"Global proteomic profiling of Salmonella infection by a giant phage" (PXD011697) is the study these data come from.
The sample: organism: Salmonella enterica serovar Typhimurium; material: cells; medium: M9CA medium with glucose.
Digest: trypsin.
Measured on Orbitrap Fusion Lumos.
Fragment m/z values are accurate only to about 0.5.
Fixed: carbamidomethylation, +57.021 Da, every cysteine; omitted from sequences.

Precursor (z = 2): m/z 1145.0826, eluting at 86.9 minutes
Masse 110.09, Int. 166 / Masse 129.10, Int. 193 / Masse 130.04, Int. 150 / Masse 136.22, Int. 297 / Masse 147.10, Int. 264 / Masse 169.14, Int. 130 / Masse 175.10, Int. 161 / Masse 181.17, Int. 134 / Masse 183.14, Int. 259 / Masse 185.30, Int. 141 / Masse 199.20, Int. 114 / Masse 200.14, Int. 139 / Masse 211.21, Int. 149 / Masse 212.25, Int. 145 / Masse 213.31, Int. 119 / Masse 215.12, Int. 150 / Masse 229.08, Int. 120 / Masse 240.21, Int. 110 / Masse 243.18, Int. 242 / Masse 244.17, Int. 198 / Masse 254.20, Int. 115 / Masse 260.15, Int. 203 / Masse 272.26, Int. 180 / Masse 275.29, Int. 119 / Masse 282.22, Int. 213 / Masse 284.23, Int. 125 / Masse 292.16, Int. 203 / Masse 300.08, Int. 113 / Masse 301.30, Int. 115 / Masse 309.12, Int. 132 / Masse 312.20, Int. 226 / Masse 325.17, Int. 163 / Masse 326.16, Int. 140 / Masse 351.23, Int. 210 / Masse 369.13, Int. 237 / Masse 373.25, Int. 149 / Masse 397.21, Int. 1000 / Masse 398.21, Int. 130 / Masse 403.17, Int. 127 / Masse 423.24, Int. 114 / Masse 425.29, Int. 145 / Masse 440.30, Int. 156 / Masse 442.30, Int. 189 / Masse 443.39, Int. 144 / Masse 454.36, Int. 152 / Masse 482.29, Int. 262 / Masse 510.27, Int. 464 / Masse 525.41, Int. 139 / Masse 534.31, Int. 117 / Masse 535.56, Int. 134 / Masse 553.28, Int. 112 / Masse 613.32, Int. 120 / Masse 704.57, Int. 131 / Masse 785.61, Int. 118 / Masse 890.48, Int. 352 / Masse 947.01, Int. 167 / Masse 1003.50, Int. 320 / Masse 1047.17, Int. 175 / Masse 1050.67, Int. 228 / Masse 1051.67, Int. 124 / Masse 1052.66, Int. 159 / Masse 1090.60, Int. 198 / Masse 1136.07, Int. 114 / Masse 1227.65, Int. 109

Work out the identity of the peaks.
  147.10 y1 +K
  260.15 y2 +I
  373.25 y3 +L
  1003.50 y9
  1090.60 y10 +S
  1227.65 y11 +H
  785.61 y15(2+)
  890.48 y17(2+) +PI
  947.01 y18(2+) +L
  169.14 b2 +(pyro)-QG
  282.22 b3 +I
  397.21 b4 +D
  510.27 b5 +L
  129.10 y1-18
  243.18 y2-17
  254.20 a3
  369.13 a4
  482.29 a5
  1136.07 p-18(2+)
  110.09 H immonium
  398.21 b4 isotope

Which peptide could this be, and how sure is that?
(pyro)-QGIDLPITGIAHSPDDTSDLIK
Probability correct: 99%

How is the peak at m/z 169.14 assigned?
Ion b2 is the peak at m/z 169.14: the first 2 residues (QG), charge 1+.